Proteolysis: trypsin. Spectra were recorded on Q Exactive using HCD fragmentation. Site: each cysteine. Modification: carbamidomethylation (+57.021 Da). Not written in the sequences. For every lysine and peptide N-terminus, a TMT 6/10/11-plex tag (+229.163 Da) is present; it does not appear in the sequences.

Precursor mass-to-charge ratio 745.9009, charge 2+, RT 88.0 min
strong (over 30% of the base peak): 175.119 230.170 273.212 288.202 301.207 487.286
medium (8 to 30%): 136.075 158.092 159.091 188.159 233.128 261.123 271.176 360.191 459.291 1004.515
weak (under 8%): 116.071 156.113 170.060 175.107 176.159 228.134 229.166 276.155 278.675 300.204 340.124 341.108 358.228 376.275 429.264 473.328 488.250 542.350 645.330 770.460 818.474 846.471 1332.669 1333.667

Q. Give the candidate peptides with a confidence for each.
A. AWPYVQNDLR
Certainty: high

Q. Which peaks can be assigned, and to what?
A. 175.119 is y1 +R, 288.202 is y2 +L, 645.330 is y5 +QND, 1004.515 is y8 +PYV, 301.207 is b1 +A, 487.286 is b2 +W, 846.471 is b5 +PYV, 158.092 is y1-NH3, 271.176 is y2-NH3, 273.212 is a1, 459.291 is a2, 818.474 is a5, 228.134 is VQ internal, 233.128 is PY-CO internal, 261.123 is PY internal, 360.191 is PYV internal, 488.250 is PYVQ internal, 136.075 is imm. Y, 159.091 is imm. W, 230.170 is whole tag